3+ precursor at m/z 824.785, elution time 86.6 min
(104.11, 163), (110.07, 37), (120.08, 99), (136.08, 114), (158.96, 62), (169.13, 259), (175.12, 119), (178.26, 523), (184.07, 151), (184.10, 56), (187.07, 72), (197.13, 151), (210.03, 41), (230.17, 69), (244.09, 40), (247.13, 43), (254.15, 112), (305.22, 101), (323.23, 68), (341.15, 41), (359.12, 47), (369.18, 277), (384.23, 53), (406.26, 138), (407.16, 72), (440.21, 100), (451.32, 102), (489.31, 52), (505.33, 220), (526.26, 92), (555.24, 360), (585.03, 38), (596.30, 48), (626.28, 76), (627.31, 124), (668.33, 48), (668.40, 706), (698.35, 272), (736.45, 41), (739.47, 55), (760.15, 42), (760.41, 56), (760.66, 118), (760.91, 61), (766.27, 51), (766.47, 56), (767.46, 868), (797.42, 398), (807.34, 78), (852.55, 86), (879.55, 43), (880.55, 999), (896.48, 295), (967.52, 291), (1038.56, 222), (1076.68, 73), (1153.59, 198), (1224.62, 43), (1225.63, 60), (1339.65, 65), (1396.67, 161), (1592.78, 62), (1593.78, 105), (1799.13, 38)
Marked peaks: {"b5": 880.55, "b4": 767.46, "b3": 668.40, "y7": 797.42, "internal-PVGDAD": 555.24, "y8": 896.48, "y9": 967.52, "internal-PVGD": 369.18, "y6": 698.35, "internal-PV-CO": 169.13, "y10": 1038.56, "b2": 505.33, "y11": 1153.59, "y14": 1396.67, "internal-PV": 197.13, "b1": 406.26, "y5": 627.31, "y1": 175.12, "imm. Y": 136.08, "internal-PVG": 254.15, "y16 isotope": 1593.78, "cleaved tag": 305.22, "internal-PVGDA": 440.21, "y4": 526.26, "a5": 852.55, "b7": 1076.68, "internal-DA": 187.07, "y13": 1339.65, "y16": 1592.78, "y12 isotope": 1225.63, "a4": 739.47, "internal-GDAD": 359.12, "y12": 1224.62, "internal-GDA": 244.09}
Possible peptides: {"[TMTpro]-TVYVLPVGDADAAVVATTSYR": "99%"}
Mods: a TMTpro tag on the N-terminus | Matched intensity: 75% | Backbone bonds with an ion: 17 of 20

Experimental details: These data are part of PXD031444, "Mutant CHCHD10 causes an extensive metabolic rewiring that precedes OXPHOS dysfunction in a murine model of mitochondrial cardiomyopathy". The sample was prepared from Mus musculus. Conditions of this sample: material: heart. Protease: trypsin. Instrument: Orbitrap Fusion Lumos; fragmentation: HCD.